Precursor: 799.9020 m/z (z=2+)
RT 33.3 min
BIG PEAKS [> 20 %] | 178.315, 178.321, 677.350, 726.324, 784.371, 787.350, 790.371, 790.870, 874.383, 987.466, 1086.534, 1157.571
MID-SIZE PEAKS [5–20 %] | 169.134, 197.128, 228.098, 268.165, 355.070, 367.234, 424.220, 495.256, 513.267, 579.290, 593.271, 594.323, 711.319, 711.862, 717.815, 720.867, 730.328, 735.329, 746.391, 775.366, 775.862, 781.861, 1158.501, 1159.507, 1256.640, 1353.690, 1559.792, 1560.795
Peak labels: 593.271 [y5]; 730.328 [y6]; 787.350 [y7]; 874.383 [y8]; 987.466 [y9]; 1086.534 [y10]; 1157.571 [y11]; 579.290 [y11(2+)]; 1256.640 [y12]; 1353.690 [y13]; 677.350 [y13(2+)]; 720.867 [y14(2+)]; 513.267 [b6]; 711.862 [y14-H2O(2+)]; 228.098 [b3-H2O]; 424.220 [b5-H2O]; 495.256 [b6-H2O]; 594.323 [b7-H2O]; 169.134 [int. PV-CO]; 197.128 [int. PV]; 268.165 [int. PVA]; 367.234 [int. PVAV]
Leading candidate: ASSPVAVLSGHSC(cam)AQK
Match confidence: 0.99
PTMs: carbamidomethylation on C13; Calculated monoisotopic mass: 1597.7882 Da; Bonds covered: 10 of 15; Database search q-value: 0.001; Precursor neutral mass: 1597.789 Da; Specificity: one end was not made by the enzyme; Order taken from the database: A1-S2, S12-K16

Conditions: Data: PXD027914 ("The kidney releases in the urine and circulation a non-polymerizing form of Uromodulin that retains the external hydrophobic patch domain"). Sample source (organism): Homo sapiens. The study asks whether a non-polymerizing form of uromodulin that keeps the external hydrophobic patch (THP+EHP) exists in urine and serum. Uromodulin was immunoprecipitated from human urine (after removing polymerizing THP) or from serum and digested with trypsin or chymotrypsin to map its C terminus by LC-MS/MS with different fragmentation modes. Proteolysis: trypsin. Method used for fragmentation: HCD.